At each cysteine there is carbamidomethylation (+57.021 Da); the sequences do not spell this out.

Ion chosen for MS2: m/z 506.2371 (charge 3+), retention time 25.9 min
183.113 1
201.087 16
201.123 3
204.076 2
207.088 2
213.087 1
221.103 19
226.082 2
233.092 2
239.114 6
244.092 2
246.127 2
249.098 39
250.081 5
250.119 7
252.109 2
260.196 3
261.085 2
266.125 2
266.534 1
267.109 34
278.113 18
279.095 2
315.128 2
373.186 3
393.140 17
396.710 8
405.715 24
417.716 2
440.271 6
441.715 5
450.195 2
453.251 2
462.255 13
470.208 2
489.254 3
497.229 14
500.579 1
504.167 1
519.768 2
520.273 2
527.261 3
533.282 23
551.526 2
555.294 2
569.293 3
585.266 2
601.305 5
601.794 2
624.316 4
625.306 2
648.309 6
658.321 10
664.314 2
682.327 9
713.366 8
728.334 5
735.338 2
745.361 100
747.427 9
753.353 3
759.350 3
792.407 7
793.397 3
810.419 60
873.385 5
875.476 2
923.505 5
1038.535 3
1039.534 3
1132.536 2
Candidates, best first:
#1 AENYDIPSADRHK selected as M+1 | probable
Calculated monoisotopic mass: 1514.7114 Da; Intensity explained: 35%; Bonds covered: 8 of 12; Source protein: Ubiquitin-like modifier-activating enzyme 1 (UBA1, P22314); Protein positions: 870-882; Stretches of unproven order: A1-E2, S8-A9, R11-K13
Peak identities: {"b2": 201.087, "b3": 315.128, "NYD internal": 393.140, "y7-H2O(2+)": 396.710, "y7(2+)": 405.715, "y3": 440.271, "y8-H2O(2+)": 453.251, "y8(2+)": 462.255, "y9(2+)": 519.768, "y9(2+) 13C": 520.273, "y4": 555.294, "y10(2+)": 601.305, "y11(2+)": 658.321, "PSADRH internal": 664.314, "y6": 713.366, "y7-H2O": 792.407, "y7-NH3": 793.397, "y7": 810.419, "y8": 923.505, "y9": 1038.535, "y9 13C": 1039.534}

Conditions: The sample originates from Homo sapiens. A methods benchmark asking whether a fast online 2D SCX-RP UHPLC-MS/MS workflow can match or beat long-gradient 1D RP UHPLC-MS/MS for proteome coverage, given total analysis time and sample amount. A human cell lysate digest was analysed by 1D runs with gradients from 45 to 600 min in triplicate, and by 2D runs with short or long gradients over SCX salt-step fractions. The sample: material: cell lysate tryptic digest; method: 1D RP UHPLC-MS/MS, 45 min gradient. Protease: trypsin. The spectra were recorded with HCD fragmentation.